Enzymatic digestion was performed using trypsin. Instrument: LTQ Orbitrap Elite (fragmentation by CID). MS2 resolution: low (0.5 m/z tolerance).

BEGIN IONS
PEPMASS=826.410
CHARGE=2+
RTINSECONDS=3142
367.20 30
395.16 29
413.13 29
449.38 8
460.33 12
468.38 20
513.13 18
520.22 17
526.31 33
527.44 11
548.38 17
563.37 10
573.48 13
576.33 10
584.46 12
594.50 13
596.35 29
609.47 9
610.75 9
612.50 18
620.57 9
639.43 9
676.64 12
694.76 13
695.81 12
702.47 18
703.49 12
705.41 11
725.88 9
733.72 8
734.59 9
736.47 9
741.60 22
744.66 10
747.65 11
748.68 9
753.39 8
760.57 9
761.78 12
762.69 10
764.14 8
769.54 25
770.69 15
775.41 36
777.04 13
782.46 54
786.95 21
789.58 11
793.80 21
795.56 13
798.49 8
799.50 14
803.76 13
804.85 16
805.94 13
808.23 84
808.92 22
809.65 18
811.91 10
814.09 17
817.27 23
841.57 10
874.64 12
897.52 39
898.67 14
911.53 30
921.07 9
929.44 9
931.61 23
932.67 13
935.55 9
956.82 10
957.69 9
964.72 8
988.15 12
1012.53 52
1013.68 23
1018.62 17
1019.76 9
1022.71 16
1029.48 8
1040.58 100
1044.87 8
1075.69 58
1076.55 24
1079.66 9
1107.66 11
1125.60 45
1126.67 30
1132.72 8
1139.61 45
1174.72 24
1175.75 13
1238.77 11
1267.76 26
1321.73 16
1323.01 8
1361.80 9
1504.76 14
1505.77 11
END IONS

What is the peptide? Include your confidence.
ELAAQVEESVQTYGK
Match probability: 99%
Alternative assignments: none

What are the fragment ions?
468.38 (y(4)), 596.35 (y(5) +Q), 782.46 (y(7) +SV), 911.53 (y(8) +E), 1040.58 (y(9) +E), 1139.61 (y(10) +V), 705.41 (y(13)²⁺ +AAQ), 612.50 (b(6)), 1321.73 (y(12)-NH3), 584.46 (a(6)), 367.20 (y(3) or b(4)-H2O), 1267.76 (y(11) or b(12)-H2O)